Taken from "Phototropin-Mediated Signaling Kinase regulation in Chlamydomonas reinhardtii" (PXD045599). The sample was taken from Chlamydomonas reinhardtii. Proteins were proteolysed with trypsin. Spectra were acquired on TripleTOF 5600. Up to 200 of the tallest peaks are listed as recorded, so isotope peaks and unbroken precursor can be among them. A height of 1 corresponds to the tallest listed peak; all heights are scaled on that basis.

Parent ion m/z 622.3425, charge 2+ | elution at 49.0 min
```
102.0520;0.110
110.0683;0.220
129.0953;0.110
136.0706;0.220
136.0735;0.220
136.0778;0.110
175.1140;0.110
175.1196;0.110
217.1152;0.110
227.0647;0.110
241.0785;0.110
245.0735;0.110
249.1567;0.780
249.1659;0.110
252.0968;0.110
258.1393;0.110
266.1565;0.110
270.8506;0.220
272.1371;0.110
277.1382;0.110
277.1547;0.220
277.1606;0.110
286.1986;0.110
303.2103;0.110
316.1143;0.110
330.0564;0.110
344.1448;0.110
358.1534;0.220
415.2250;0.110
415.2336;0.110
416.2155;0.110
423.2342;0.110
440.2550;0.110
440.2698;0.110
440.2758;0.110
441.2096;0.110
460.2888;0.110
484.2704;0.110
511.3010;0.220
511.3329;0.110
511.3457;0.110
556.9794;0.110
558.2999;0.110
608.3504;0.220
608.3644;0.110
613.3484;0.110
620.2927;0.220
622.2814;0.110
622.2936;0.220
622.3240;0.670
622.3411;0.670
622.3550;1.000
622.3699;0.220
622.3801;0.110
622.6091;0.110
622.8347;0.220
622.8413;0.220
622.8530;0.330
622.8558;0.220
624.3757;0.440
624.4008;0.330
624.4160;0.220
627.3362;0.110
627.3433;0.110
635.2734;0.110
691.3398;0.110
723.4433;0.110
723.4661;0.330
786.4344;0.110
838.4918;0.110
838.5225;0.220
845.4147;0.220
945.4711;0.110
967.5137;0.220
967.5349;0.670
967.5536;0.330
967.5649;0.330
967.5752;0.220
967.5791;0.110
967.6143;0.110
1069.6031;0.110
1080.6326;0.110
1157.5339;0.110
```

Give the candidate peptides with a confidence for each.
YLEDVIAHKR
Probability: 99%

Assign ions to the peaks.
- 249.1567: a2
- 622.3411: precursor(2+)
- 967.5349: y8
- 624.4008: y5
- 723.4661: y6
- 277.1547: b2
- 620.2927: b5
- 136.0778: immonium Y
- 175.1196: y1
- 303.2103: y2
- 344.1448: int(EDV)
- 440.2758: y3
- 484.2704: y8(2+)
- 613.3484: precursor-18(2+)
- 838.4918: y7
- 1080.6326: y9